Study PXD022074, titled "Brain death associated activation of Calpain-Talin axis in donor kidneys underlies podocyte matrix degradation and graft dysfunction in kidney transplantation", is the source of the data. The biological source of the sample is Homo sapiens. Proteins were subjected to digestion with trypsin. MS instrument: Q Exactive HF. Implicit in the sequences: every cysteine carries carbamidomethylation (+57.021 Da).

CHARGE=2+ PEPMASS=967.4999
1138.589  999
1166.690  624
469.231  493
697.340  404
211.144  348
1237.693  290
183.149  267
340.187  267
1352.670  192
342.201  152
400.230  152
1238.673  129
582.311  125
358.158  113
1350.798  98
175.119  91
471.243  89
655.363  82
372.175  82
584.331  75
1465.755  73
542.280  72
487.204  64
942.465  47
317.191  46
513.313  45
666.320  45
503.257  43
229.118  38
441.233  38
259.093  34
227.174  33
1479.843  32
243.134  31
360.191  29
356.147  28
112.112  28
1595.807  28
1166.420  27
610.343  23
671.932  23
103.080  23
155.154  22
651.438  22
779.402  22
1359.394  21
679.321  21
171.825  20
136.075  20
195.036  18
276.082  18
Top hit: [+26.0157]-LAEELDVPVYLYGEAAR [very likely, 90%]
Modifications: an acetaldehyde adduct on the N-terminus | Calculated mass: 1932.9833 Da | Mass error: +1.0 ppm | Intensity explained: 65% | Cleavages seen: 12 of 16 | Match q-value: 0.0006 | Protein: Formimidoyltransferase-cyclodeaminase (FTCD, O95954) | Organism: Homo sapiens | Order not shown by the fragments: L1-A2, P8-V9, G13-E14
Marked peaks:
  112.112 a1
  136.075 imm Y
  175.119 y1
  183.149 a2
  211.144 b2
  229.118 internal LD
  243.134 internal EL
  259.093 internal EE
  317.191 y3
  340.187 b3
  358.158 internal ELD
  360.191 internal PVY
  372.175 internal EEL
  441.233 a4
  469.231 b4
  487.204 internal EELD
  503.257 y5
  582.311 b5
  666.320 y6
  679.321 b6-H2O
  697.340 b6
  779.402 y7
  942.465 y8
  1138.589 y10
  1352.670 y12
  1465.755 y13